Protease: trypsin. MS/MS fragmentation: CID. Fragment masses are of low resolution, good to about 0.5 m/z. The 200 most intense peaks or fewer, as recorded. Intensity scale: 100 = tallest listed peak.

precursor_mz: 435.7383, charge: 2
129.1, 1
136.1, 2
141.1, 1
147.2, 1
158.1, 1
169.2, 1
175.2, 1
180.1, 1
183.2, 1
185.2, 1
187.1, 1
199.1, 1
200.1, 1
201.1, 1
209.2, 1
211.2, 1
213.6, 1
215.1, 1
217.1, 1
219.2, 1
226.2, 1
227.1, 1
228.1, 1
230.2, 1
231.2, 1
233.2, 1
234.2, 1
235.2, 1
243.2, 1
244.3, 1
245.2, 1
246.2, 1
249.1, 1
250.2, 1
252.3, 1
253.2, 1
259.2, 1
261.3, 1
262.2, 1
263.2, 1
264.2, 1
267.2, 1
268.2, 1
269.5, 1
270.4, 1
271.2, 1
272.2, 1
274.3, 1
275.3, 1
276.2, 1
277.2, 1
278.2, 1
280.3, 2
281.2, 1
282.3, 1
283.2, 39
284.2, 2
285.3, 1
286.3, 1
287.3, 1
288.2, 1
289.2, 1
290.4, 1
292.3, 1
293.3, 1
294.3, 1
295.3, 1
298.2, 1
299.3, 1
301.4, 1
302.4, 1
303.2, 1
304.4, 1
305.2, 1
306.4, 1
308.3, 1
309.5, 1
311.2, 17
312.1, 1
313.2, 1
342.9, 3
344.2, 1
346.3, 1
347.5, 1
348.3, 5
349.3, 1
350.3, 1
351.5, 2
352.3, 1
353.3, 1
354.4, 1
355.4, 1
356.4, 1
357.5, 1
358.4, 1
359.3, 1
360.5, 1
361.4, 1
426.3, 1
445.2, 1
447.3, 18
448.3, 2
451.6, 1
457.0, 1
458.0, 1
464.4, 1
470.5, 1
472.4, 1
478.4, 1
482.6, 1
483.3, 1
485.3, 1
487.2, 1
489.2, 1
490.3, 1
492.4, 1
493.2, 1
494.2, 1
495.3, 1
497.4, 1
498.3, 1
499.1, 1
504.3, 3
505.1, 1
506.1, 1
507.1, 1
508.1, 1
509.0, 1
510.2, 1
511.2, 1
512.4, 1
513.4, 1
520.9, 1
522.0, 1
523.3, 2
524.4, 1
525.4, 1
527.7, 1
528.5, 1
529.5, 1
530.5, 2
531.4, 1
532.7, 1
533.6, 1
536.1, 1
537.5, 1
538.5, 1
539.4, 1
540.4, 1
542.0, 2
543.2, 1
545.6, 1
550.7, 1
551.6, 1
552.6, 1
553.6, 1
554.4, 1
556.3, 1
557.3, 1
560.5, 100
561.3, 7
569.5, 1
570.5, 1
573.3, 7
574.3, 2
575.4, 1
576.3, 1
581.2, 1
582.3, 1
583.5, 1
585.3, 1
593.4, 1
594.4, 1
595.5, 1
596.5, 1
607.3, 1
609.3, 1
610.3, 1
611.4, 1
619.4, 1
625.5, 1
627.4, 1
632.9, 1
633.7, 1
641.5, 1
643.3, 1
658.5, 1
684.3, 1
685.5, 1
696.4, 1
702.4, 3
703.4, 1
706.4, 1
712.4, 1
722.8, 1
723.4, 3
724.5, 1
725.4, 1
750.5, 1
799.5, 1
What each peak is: 348.3 (y_3+) | 447.3 (y_4+) | 560.5 (y_5+) | 723.4 (y_6+) | 311.2 (b_2+) | 283.2 (a_2+) | 448.3 (y_4+ isotope) | 561.3 (y_5+ isotope)
Assignment: FYIVSNK
Conf.: 99%
Theoretical neutral mass: 869.4647 Da | Precursor mass error: -3.0 ppm | Matched intensity: 67% | Cleavages seen: 4 of 6 | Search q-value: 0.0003 | Neutral mass: 869.462 Da | Order not fixed by the main ion series: S5-K7